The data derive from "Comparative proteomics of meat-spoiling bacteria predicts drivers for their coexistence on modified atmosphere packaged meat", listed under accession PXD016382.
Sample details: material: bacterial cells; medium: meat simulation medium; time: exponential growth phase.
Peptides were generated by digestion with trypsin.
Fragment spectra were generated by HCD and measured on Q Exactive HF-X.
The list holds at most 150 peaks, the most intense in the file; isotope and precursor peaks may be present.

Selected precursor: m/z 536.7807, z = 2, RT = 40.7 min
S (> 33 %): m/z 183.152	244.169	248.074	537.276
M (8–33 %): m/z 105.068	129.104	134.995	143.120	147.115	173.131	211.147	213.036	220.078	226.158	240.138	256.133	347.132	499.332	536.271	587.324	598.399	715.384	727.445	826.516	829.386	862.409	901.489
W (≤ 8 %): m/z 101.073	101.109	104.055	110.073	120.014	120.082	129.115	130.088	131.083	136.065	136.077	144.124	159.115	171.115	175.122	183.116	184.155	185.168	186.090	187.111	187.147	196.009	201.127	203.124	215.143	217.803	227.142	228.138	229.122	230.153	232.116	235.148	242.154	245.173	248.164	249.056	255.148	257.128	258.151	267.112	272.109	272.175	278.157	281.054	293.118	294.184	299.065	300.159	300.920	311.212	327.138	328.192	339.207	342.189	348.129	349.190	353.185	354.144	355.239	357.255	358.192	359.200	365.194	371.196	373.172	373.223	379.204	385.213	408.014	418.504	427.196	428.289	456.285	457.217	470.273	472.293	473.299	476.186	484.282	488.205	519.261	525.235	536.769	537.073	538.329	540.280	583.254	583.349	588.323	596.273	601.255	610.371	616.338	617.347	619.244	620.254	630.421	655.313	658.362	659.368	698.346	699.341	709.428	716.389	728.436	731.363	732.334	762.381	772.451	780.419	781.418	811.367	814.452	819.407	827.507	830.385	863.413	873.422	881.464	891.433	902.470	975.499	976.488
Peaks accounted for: 147.115 (y1 +K) | 244.169 (y2 +P) | 359.200 (y3 +D) | 616.338 (y6 +GSI) | 731.363 (y7 +D) | 862.409 (y8 +M) | 975.499 (y9 +L) | 211.147 (b2 +PL) | 342.189 (b3 +M) | 457.217 (b4 +D) | 829.386 (b8) | 129.104 (y1-H2O) | 130.088 (y1-NH3) | 226.158 (y2-H2O) | 227.142 (y2-NH3) | 300.159 (y6-NH3^2) | 583.254 (b6-H2O) | 811.367 (b8-H2O) | 183.152 (a2) | 240.138 (int. GSI-H2O) | 258.151 (int. GSI) | 101.109 (K immonium) | 104.055 (M immonium) | 184.155 (a2 iso1) | 245.173 (y2 iso1) | 617.347 (y6 iso1) | 830.385 (b8 iso1) | 863.413 (y8 iso1)
First choice: PLMDGSIDPK
Certainty: very strong
Other possibilities: nothing close
Modified residues: none
Matched intensity: 36%
Protein match: DNA-directed RNA polymerase subunit beta' (rpoC, P77839)
Position in protein: 1023-1032
Neutral mass: 1071.547 Da
Cleavage: one end was not made by the enzyme
Stretches of unproven order: G5-I7